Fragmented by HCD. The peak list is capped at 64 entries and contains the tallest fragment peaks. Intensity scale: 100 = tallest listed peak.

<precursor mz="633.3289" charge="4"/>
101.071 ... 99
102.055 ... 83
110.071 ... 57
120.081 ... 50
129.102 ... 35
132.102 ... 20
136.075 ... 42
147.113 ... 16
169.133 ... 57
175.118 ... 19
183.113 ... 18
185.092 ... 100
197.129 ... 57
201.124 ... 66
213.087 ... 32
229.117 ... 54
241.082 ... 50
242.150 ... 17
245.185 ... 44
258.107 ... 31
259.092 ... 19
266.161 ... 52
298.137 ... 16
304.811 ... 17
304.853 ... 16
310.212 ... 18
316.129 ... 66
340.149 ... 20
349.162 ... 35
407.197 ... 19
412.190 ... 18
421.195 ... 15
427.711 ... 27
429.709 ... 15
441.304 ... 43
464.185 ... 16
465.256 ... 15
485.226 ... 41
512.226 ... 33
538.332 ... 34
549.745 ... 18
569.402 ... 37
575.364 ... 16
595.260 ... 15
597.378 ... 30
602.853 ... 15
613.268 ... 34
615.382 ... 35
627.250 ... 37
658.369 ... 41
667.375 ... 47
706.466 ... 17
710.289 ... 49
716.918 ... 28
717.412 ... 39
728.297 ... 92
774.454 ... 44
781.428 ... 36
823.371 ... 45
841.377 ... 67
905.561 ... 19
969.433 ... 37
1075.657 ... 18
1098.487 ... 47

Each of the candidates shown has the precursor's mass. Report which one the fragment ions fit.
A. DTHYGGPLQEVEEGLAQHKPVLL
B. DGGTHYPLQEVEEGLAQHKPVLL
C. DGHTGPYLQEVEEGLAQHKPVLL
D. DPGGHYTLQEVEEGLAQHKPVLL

DPGGHYTLQEVEEGLAQHKPVLL, option D.

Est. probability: 99%
Fragment ions:
m/z 101.07: immonium Q
m/z 102.06: immonium E
m/z 110.07: immonium H
m/z 132.10: y1
m/z 136.08: immonium Y
m/z 169.13: PV-CO internal
m/z 185.09: a2
m/z 197.13: PV internal
m/z 201.12: EV-CO internal
m/z 213.09: b2
m/z 229.12: EV internal
m/z 241.08: EE-H2O internal
m/z 242.15: LQ internal
m/z 245.19: y2
m/z 258.11: QE internal
m/z 259.09: EE internal
m/z 266.16: HK internal
m/z 310.21: PVL internal
m/z 349.16: PGGH internal
m/z 412.19: b8-H2O^2+
m/z 421.20: b8^2+
m/z 441.30: y4
m/z 464.19: b5
m/z 465.26: AQHK internal
m/z 485.23: b9^2+
m/z 512.23: PGGHY internal
m/z 538.33: y10^2+
m/z 549.75: b10^2+
m/z 569.40: y5
m/z 602.85: y11^2+
m/z 613.27: PGGHYT internal
m/z 627.25: b6
m/z 658.37: y12-H2O^2+
m/z 667.38: y12^2+
m/z 706.47: y6
m/z 710.29: b7-H2O
m/z 716.92: y13^2+
m/z 728.30: b7
m/z 781.43: y14^2+
m/z 823.37: b8-H2O
m/z 841.38: b8
m/z 905.56: y8
m/z 969.43: b9
m/z 1075.66: y10
m/z 1098.49: b10